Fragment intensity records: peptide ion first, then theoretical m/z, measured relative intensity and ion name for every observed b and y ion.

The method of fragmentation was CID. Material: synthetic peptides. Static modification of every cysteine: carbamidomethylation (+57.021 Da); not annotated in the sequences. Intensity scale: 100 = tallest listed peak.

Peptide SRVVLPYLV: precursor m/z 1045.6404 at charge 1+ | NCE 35
958.608   5 (y8),
928.561   100 (b8),
815.477   36 (b7),
802.507   1 (y7),
703.439   1 (y6),
652.414   3 (b6),
604.370   19 (y5),
555.361   53 (b5),
491.286   45 (y4),
442.277   17 (b4),
394.234   7 (y3),
343.209   6 (b3)

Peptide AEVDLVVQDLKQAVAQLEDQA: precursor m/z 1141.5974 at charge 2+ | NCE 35
1950.054   2 (b18),
1868.012   1 (y17),
1821.012   9 (b17),
1754.928   1 (y16),
1707.928   44 (b16),
1655.860   5 (y15),
1579.869   38 (b15),
1556.792   6 (y14),
1508.832   100 (b14),
1428.733   4 (y13),
1409.763   23 (b13),
1338.726   8 (b12),
1313.706   4 (y12),
1210.668   7 (b11),
1200.622   9 (y11),
1097.073   18 (b20++),
1082.573   15 (b10),
1072.527   10 (y10),
1041.557   4 (y19++),
1033.044   8 (b19++),
992.023   3 (y18++),
975.531   19 (b18++),
969.489   20 (b9),
944.468   7 (y9),
911.009   21 (b17++),
873.431   10 (y8),
854.467   21 (b16++),
854.462   21 (b8),
828.434   4 (y15++),
778.899   2 (y14++),
774.363   44 (y7),
754.920   17 (b14++),
726.403   8 (b7),
705.385   9 (b13++),
703.326   13 (y6),
669.867   7 (b12++),
657.357   2 (y12++),
627.335   10 (b6),
575.267   17 (y5),
528.266   4 (b5),
462.183   3 (y4),
415.182   2 (b4),
333.140   1 (y3)

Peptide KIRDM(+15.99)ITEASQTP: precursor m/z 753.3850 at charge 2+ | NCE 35
1390.699   1 (b12),
1377.668   1 (y12),
1289.652   3 (b11),
1264.584   1 (y11),
1161.593   2 (b10),
1108.483   1 (y10),
1074.561   7 (b9),
1003.524   6 (b8),
993.456   2 (y9),
874.482   2 (b7),
846.420   1 (y8),
773.434   4 (b6),
733.336   1 (y7),
695.853   100 (b12++),
689.338   6 (y12++),
660.350   3 (b5),
645.330   19 (b11++),
632.796   2 (y11++),
632.289   2 (y6),
581.300   3 (b10++),
537.784   1 (b9++),
513.314   6 (b4),
503.246   1 (y5),
502.266   1 (b8++),
432.209   1 (y4),
398.287   1 (b3),
387.221   1 (b6++),
345.177   1 (y3),
242.186   1 (b2),
217.118   1 (y2)